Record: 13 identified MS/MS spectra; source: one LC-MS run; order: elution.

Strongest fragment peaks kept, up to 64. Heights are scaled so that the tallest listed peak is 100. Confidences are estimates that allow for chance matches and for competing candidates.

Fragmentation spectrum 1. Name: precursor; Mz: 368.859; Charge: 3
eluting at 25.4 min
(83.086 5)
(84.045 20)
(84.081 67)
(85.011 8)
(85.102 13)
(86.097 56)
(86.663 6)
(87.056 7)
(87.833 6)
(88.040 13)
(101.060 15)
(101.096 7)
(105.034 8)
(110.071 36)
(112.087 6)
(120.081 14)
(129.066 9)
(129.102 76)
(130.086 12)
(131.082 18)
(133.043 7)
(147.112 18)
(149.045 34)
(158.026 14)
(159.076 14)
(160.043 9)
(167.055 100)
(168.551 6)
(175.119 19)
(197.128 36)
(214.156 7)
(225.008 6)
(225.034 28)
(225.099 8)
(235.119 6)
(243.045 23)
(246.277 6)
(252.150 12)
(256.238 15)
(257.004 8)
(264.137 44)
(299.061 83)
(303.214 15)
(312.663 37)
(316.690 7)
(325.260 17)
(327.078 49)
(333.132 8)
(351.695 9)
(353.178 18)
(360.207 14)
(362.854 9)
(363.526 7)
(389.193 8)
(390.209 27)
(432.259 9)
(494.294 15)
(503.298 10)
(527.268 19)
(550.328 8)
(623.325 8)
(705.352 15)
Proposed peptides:
- QISASDAEKR (90%)
Calculated mass: 1103.5571 Da
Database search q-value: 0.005
From protein: CWF19-like protein 2 homolog (CG9213, Q9VXT5)
Species: Drosophila melanogaster
Stretches of unproven order: Q1-A4, S5-D6
Identified fragments:
ion	m/z
immonium K-NH3	84.081
immonium L/I	86.097
immonium E-H2O	84.045
y1	175.119
y6++	353.178
y2	303.214
y6	705.352
immonium D	88.040
y4++	252.150
y4	503.298
y3	432.259
precursor-H2O+++	362.854
a2	214.156
immonium R-NH3	112.087

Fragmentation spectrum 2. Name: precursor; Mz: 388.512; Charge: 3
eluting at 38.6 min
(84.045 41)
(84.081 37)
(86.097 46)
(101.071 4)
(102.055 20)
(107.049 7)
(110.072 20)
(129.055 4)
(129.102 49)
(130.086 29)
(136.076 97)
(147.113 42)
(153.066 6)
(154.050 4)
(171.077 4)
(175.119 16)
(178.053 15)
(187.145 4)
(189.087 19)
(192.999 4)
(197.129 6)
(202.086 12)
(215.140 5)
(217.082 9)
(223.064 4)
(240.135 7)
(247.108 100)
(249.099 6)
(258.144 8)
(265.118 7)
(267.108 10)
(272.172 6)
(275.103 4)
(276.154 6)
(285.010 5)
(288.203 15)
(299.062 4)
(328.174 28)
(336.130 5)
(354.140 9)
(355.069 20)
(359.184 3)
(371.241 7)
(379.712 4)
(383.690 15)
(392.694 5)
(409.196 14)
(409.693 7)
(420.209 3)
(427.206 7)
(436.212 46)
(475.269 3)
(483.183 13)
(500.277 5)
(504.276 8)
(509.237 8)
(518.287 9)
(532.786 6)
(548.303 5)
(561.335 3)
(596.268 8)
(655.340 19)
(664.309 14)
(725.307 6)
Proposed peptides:
- EYSEHELEK (99%)
Calculated mass: 1162.5142 Da
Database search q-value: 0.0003
From protein: Glutamate dehydrogenase, mitochondrial (Gdh, P54385)
Species: Drosophila melanogaster
Stretches of unproven order: E1-Y2, E6-L7
Identified fragments:
ion	m/z
immonium Y	136.076
y1-H2O	129.102
immonium L/I	86.097
y7++	436.212
y1	147.113
immonium E-H2O	84.045
immonium K-NH3	84.081
y1-NH3	130.086
y5++	328.174
immonium H	110.072
a1	102.055
internal SE-CO	189.087
y5	655.340
y6-H2O++	383.690
internal SEHE	483.183
internal EH	267.108
y4	518.287
internal SE	217.082
internal SEH	354.140
y2-H2O	258.144
internal EHEL	509.237
a2	265.118
y7-H2O++	427.206
internal EH-H2O	249.099
y2	276.154
y6++	392.694
internal SEH-H2O	336.130
b2-H2O	275.103

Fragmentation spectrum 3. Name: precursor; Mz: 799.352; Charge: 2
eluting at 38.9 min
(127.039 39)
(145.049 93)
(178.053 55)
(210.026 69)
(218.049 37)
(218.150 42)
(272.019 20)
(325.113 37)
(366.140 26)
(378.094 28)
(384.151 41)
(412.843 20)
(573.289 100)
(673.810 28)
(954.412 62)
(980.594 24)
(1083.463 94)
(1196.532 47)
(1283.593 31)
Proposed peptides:
- EANSIEDEHPEEAK (90%)
Calculated mass: 1596.6904 Da
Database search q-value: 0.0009
From protein: Spectrin beta chain (beta-Spec, Q00963)
Species: Drosophila melanogaster
Stretches of unproven order: E1-N3, D7-H9, P10-E12, A13-K14
Identified fragments:
ion	m/z
y5	573.289
y9	1083.463
y8	954.412
y10	1196.532
y2	218.150
b4-H2O	384.151
y11	1283.593

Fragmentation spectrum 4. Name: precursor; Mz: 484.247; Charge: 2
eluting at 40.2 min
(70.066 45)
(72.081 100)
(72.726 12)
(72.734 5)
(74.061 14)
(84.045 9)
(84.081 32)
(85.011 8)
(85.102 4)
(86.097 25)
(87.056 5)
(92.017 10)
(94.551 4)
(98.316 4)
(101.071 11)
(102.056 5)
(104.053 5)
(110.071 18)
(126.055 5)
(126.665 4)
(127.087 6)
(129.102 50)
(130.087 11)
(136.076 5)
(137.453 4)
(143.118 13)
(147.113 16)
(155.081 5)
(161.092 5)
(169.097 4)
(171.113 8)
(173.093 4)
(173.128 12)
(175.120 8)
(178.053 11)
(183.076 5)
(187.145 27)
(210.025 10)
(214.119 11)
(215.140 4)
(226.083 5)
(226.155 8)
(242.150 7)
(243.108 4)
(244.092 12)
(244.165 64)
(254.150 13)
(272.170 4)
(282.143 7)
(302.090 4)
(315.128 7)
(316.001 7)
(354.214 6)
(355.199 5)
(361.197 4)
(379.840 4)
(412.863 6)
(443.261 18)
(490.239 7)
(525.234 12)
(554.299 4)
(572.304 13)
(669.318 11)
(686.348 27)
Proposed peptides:
- (pyro)-QAVNEAQPK (99%)
Calculated mass: 966.4771 Da
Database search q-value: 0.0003
Stretches of unproven order: Q1-A2, A6-Q7
Identified fragments:
ion	m/z
immonium V	72.081
y2	244.165
y1-H2O	129.102
immonium P	70.066
immonium K-NH3	84.081
y6	686.348
y4	443.261
y1	147.113
y5	572.304
internal AV-CO	143.118
a3	254.150
internal NE	244.092
b5	525.234
immonium Q	101.071
internal VN	214.119
y1-NH3	130.087
y6-NH3	669.318
a1	84.045
internal AV	171.113
y2-H2O	226.155
internal NEA	315.128
b3	282.143
y3-H2O	354.214
y3-NH3	355.199
b2	183.076
a2	155.081
immonium N	87.056
immonium E	102.056
internal NE-H2O	226.083
y5-H2O	554.299

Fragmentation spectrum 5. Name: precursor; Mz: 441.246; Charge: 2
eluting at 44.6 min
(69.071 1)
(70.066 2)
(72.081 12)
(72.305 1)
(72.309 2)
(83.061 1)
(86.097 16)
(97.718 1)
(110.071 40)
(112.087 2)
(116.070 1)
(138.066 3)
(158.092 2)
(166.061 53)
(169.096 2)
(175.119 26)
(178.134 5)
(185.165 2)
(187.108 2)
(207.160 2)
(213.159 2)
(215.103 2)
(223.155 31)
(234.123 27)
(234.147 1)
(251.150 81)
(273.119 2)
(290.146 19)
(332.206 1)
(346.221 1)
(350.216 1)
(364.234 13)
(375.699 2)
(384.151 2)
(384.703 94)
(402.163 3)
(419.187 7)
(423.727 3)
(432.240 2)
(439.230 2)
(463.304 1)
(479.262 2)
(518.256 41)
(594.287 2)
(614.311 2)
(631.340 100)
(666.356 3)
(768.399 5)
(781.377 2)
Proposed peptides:
- IHLVEDR (99%)
Calculated mass: 880.4767 Da
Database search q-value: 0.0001
From protein: Serine-arginine protein 55 (B52, P26686)
Species: Drosophila melanogaster
Stretches of unproven order: none
Identified fragments:
ion	m/z
y5	631.340
y6++	384.703
b2	251.150
y4	518.256
immonium H	110.071
a2	223.155
y1	175.119
y2	290.146
immonium L/I	86.097
b3	364.234
immonium V	72.081
y3	419.187
y6	768.399
y3-NH3	402.163
y5-NH3	614.311
y2-NH3	273.119
y1-NH3	158.092
immonium R-NH3	112.087
internal LV	213.159
internal LV-CO	185.165
internal HLVE	479.262
precursor-H2O++	432.240
y6-H2O++	375.699
b3-H2O	346.221
b4	463.304
internal HLV	350.216

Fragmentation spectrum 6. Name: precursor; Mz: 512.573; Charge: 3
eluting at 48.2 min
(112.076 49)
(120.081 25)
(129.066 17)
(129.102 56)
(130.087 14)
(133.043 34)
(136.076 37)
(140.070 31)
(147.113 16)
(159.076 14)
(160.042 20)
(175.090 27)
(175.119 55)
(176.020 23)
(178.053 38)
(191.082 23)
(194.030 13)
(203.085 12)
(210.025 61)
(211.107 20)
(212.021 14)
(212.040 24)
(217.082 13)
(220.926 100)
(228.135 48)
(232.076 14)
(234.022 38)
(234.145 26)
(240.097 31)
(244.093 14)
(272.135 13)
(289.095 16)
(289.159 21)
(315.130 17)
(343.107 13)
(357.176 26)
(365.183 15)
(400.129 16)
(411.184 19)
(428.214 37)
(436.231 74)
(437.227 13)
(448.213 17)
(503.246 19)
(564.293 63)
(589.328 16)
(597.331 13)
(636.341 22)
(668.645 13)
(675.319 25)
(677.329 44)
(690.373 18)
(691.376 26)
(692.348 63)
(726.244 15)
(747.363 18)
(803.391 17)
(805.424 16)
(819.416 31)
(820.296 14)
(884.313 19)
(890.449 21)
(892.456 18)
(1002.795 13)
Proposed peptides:
- LNEAC(cam)QQQQFNR (99%)
Calculated mass: 1534.6947 Da
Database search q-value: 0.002
From protein: Spectrin alpha chain (alpha-Spec, P13395)
Species: Drosophila melanogaster
Stretches of unproven order: L1-N2, C5-Q7
Identified fragments:
ion	m/z
y3	436.231
y5	692.348
y4	564.293
y1	175.119
b2	228.135
b4	428.214
immonium C(cam)	133.043
b3	357.176
y5-NH3	675.319
immonium F	120.081
y2	289.159
b2-NH3	211.107
b4-NH3	411.184
internal NEA	315.130
y2-NH3	272.135

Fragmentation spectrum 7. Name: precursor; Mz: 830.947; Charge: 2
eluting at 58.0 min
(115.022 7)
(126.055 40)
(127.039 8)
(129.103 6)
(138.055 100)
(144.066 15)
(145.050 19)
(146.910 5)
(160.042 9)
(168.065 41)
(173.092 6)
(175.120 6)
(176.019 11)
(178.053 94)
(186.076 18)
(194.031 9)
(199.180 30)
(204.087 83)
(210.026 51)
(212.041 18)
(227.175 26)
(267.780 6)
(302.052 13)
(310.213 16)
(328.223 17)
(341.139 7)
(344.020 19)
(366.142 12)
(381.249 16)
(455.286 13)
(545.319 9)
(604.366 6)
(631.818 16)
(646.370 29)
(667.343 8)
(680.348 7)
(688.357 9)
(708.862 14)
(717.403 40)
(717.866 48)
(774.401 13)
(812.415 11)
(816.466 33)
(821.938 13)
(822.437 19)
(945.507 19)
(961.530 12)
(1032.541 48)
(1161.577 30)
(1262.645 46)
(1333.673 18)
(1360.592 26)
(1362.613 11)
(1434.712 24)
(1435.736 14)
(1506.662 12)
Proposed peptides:
- LLTATESEVATQNRK (99%)
Calculated mass: 1659.8792 Da
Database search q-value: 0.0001
From protein: Tropomyosin-2 (Tm2, P09491)
Species: Drosophila melanogaster
Stretches of unproven order: Q12-K15
Identified fragments:
ion	m/z
y13++	717.866
y9	1032.541
y11	1262.645
y6	717.403
y7	816.466
a2	199.180
y10	1161.577
y5	646.370
b2	227.175
y13	1434.712
y8	945.507
precursor-NH3++	822.437
y12	1333.673
b3	328.223
y11++	631.818
b4-H2O	381.249
b3-H2O	310.213
y13-H2O++	708.862
precursor-H2O++	821.938
y14++	774.401
y4	545.319
y12++	667.343
y1-H2O	129.103
internal TA	173.092

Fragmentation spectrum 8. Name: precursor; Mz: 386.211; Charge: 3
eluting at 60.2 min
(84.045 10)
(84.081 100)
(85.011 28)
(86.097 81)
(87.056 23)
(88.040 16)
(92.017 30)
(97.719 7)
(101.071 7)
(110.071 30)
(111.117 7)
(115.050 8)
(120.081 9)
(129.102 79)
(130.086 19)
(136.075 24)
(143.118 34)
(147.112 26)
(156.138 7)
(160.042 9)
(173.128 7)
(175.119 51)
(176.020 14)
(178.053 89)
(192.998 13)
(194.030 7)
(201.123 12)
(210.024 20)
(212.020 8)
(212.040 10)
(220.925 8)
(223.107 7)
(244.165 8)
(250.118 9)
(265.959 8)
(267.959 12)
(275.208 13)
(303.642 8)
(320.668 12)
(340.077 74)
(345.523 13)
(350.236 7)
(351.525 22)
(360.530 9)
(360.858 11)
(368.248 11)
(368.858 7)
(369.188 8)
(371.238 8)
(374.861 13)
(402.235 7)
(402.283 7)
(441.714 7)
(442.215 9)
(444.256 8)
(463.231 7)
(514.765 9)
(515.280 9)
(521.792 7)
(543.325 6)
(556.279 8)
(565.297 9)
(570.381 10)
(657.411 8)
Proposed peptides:
- NYRPHVDKK (90%)
Calculated mass: 1155.6149 Da
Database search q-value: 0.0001
Stretches of unproven order: Y2-D7
Identified fragments:
ion	m/z
immonium K-NH3	84.081
y1-H2O	129.102
immonium H	110.071
y1	147.112
immonium Y	136.075
a1	87.056
y1-NH3	130.086
immonium D	88.040
y2	275.208
a2	250.118
b7++	441.714
y8++	521.792

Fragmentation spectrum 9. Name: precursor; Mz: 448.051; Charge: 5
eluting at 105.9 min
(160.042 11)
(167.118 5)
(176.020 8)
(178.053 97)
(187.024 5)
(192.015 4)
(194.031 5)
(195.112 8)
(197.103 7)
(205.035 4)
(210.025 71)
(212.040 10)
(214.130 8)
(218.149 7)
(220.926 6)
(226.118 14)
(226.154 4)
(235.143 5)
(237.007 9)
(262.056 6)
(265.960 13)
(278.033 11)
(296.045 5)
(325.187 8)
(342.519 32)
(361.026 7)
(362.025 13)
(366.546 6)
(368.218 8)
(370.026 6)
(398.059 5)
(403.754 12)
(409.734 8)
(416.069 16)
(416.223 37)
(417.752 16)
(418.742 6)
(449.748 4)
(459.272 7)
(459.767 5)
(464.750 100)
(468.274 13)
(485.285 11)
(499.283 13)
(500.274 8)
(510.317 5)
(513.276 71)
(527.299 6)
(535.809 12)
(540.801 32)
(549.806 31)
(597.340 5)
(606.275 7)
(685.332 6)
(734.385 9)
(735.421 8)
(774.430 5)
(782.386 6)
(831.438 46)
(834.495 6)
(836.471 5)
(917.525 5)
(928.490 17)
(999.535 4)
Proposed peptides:
- GRPKAPQVYTIPPPKEQMAK (99%)
Calculated mass: 2235.2198 Da
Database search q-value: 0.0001
Stretches of unproven order: G1-R2, P3-A5, P6-Q7, K15-M18, A19-K20
Identified fragments:
ion	m/z
y8++	464.750
y9++	513.276
y7	831.438
y7++	416.223
y9+++	342.519
b10-H2O++	540.801
b10++	549.806
y8	928.490
b8++	417.752
internal PQ	226.118
b9++	499.283
y6	734.385
b2	214.130
internal PP	195.112
internal PQV	325.187
b7	735.421
b7++	368.218
b2-NH3	197.103
y2	218.149
internal PKEQMA	685.332
b8	834.495
b5	510.317
b11-H2O++	597.340
internal PP-CO	167.118
internal PK	226.154

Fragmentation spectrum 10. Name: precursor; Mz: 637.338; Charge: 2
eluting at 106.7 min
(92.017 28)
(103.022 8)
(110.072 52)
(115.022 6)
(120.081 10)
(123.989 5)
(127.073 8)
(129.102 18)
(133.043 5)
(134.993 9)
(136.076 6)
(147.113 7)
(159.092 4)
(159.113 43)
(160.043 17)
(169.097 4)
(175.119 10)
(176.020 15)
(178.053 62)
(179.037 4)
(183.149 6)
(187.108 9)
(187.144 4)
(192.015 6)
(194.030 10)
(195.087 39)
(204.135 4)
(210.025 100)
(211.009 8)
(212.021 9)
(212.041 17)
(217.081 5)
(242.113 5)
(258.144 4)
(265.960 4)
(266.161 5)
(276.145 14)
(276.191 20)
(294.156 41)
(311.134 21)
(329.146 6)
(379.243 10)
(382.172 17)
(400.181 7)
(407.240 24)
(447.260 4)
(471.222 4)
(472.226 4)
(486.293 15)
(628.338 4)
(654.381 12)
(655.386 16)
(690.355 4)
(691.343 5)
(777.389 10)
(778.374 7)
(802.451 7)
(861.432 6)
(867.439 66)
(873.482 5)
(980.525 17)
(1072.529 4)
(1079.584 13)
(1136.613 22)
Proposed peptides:
- HGVIPLSTYMR (99%)
Calculated mass: 1272.6649 Da
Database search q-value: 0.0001
From protein: Large ribosomal subunit protein eL21 (RpL21, Q9V9M7)
Species: Drosophila melanogaster
Stretches of unproven order: P5-M10
Identified fragments:
ion	m/z
y7	867.439
immonium H	110.072
b3	294.156
b2	195.087
b4	407.240
y10	1136.613
y8	980.525
b3-H2O	276.145
y9	1079.584
a4	379.243
y1	175.119
immonium Y	136.076
a3	266.161
precursor-H2O++	628.338

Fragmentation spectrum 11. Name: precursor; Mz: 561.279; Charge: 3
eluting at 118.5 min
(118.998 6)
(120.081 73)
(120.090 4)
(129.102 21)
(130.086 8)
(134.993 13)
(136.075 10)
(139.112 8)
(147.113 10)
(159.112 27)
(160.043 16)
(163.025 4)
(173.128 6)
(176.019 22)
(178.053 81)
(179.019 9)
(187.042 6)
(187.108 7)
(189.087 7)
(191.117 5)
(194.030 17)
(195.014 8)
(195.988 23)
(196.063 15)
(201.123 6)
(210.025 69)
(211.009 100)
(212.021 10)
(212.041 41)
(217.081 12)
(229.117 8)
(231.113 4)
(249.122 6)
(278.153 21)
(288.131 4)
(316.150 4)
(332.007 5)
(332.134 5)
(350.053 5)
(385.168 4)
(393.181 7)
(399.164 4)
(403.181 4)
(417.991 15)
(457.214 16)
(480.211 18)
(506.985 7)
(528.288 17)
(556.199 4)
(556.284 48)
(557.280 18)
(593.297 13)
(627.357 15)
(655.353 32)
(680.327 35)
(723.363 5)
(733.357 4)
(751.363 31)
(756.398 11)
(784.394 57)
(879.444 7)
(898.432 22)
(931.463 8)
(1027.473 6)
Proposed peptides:
- RNEGVVEFASLSDMK (99%)
Calculated mass: 1680.8141 Da
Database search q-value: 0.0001
From protein: Serine-arginine protein 55 (B52, P26686)
Species: Drosophila melanogaster
Stretches of unproven order: R1-G4
Identified fragments:
ion	m/z
immonium F	120.081
b7	784.394
b5	556.284
y6	680.327
b6	655.353
y7	751.363
y8	898.432
y1-H2O	129.102
y2	278.153
y4	480.211
a5	528.288
b4	457.214
a6	627.357
y5	593.297
a7	756.398
y1	147.113
b8	931.463
y1-NH3	130.086
y3	393.181
y9	1027.473
internal SLSD	403.181
y7-H2O	733.357
internal LSD	316.150

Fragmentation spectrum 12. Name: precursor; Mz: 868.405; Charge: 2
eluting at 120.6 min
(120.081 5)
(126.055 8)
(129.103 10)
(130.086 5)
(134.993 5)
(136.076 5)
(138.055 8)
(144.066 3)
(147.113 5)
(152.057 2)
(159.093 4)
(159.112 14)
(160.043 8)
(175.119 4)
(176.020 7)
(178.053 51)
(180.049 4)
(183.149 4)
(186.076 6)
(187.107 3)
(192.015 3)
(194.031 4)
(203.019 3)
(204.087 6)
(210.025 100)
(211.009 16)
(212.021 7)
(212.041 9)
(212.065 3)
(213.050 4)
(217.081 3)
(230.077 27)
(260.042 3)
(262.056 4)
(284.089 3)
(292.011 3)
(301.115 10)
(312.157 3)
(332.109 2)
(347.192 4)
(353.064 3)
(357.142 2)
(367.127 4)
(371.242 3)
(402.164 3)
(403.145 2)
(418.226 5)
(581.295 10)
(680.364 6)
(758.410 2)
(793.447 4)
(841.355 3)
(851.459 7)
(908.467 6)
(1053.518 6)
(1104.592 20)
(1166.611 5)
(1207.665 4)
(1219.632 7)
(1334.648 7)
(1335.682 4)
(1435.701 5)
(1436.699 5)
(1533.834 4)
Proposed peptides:
- DNATDDPVDLVYAAEK (99%)
Calculated mass: 1734.7948 Da
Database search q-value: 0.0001
From protein: Polycomb group protein Pc (Pc, P26017)
Species: Drosophila melanogaster
Stretches of unproven order: D1-N2, P7-V8, A14-E15
Identified fragments:
ion	m/z
b2	230.077
y10	1104.592
b3	301.115
y5	581.295
y1-H2O	129.103
y11	1219.632
y12	1334.648
y8	908.467
y6	680.364
immonium Y	136.076
y13 isotope	1436.699
y1-NH3	130.086
y1	147.113
y4	418.226
y13	1435.701
y3	347.192
y7	793.447
b2-NH3	213.050
b3-NH3	284.089
b2-H2O	212.065
internal DPV	312.157
b4	402.164
internal TDD	332.109
internal ATDD	403.145

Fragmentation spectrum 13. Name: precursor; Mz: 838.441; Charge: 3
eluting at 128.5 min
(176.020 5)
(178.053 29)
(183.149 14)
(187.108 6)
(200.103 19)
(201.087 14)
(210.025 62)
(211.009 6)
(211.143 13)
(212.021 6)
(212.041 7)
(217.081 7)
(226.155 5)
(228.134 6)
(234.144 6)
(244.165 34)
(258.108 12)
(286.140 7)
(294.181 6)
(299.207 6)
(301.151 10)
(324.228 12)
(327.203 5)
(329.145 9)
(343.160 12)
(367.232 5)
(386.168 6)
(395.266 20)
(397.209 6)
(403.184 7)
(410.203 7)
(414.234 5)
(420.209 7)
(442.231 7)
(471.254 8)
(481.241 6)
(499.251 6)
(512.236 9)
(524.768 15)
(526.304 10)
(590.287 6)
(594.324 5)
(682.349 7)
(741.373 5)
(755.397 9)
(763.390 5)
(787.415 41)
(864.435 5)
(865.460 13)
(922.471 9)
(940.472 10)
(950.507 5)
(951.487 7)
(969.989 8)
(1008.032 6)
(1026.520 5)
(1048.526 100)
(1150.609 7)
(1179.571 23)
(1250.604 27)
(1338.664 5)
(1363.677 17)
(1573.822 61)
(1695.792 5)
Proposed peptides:
- GAAEGLDGLGVPIIAMPSTTNKGESK (90%)
Calculated mass: 2512.2843 Da
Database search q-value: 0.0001
From protein: GM14349p (anon-WO0153538.36, Q9VAC1)
Species: Drosophila melanogaster
Stretches of unproven order: G1-A3, G8-L9, G10-V11, P12-I13, P17-S18, T20-K22, G23-E24, S25-K26
Identified fragments:
ion	m/z
y10	1048.526
y15	1573.822
y15++	787.415
y12	1250.604
y11	1179.571
internal PIIA	395.266
b3	200.103
y13	1363.677
y10++	524.768
internal AE	201.087
internal PI-CO	183.149
y17++	865.460
internal PI	211.143
internal PII	324.228
internal GLDG	343.160
internal AEG	258.108
a4	301.151
internal PIIAM	526.304
b11	940.472
b4	329.145
a6	471.254
b13	1150.609
internal ES	217.081
y13++	682.349
y4-NH3	403.184
internal GLD	286.140
y4	420.209
y11++	590.287
y20++	1008.032
b5	386.168
b6-H2O	481.241
y2	234.144
internal GLG	228.134
b6	499.251
internal LGVP	367.232
y8	864.435
internal GLGV	327.203
y19++	950.507
y7	763.390

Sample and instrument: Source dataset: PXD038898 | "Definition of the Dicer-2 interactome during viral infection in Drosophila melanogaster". Species: Drosophila melanogaster. The study maps in vivo protein partners of Dicer-2 in adult fruit flies by anti-GFP immunoprecipitation and mass spectrometry. Dicer-2 null flies complemented with wild-type, helicase-mutant or RNase III-mutant GFP::Dicer-2 were compared with control lines (wild-type and GFP-expressing) after mock (TRIS) or Drosophila C virus injection, in triplicate. Experimental condition: material: whole adult flies; extract: anti-GFP immunoprecipitate. Enzyme: trypsin. MS/MS acquired on Q Exactive.